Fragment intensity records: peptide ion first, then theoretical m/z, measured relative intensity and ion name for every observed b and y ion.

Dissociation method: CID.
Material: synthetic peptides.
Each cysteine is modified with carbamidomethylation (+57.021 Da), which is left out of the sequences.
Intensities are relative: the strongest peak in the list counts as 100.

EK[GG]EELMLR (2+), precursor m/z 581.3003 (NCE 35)
175.119 22 y1
288.203 65 y2
315.640 4 b4++
372.188 16 b2
419.243 100 y3
494.244 5 b7++
501.230 11 b3
516.779 20 y7++
532.328 56 y4
630.273 6 b4
661.370 47 y5
743.357 6 b5
790.413 80 y6
874.398 9 b6
987.482 17 b7

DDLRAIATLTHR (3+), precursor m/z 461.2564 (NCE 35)
156.593 3 y2++
175.119 6 y1
207.116 6 y3++
231.061 6 b2
263.658 17 y4++
286.145 3 b5++
312.178 19 y2
314.182 31 y5++
342.687 11 b6++
344.145 17 b3
349.701 19 y6++
406.243 11 y7++
413.226 100 y3
428.730 33 b8++
441.761 8 y8++
485.272 3 b9++
500.246 6 b4
519.812 8 y9++
526.310 42 y4
535.796 8 b10++
571.283 11 b5
576.354 33 y10++
604.325 8 b11++
627.357 33 y5
633.867 28 y11++
684.367 22 b6
698.394 19 y6
755.405 28 b7
856.452 17 b8

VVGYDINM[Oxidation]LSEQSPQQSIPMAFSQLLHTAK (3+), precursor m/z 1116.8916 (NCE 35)
419.229 2 b4
449.261 1 y8++
456.257 6 y4
534.256 5 b5
558.314 5 y10++
569.341 5 y5
623.834 5 y11++
647.340 6 b6
672.361 100 y12++
682.425 6 y6
728.903 6 y13++
761.383 3 b7
772.419 11 y14++
810.483 4 y7
836.448 3 y15++
897.515 16 y8
900.477 2 y16++
908.418 5 b8
949.004 68 y17++
992.520 74 y18++
1021.502 14 b9
1044.584 15 y9
1056.549 23 y19++
1108.534 9 b10
1121.070 3 y20++
1164.586 65 y21++
1221.128 14 y22++
1237.577 10 b11
1246.661 8 y11
1294.646 25 y23++
1343.714 100 y12
1351.667 62 y24++
1365.635 16 b12
1408.209 7 y25++
1452.667 15 b13
1456.798 8 y13
1465.723 36 y26++
1515.739 2 b27++
1543.830 6 y14
1547.255 8 y27++
1549.720 2 b14
1601.781 4 b29++
1671.889 2 y15
1677.779 3 b15
1805.837 3 b16
1892.870 2 b17
1897.000 1 y17

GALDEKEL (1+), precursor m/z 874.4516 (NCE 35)
357.177 2 b4
389.239 6 y3
486.219 17 b5
518.282 7 y4
614.314 16 b6
633.309 6 y5
743.357 100 b7
746.393 6 y6
817.430 1 y7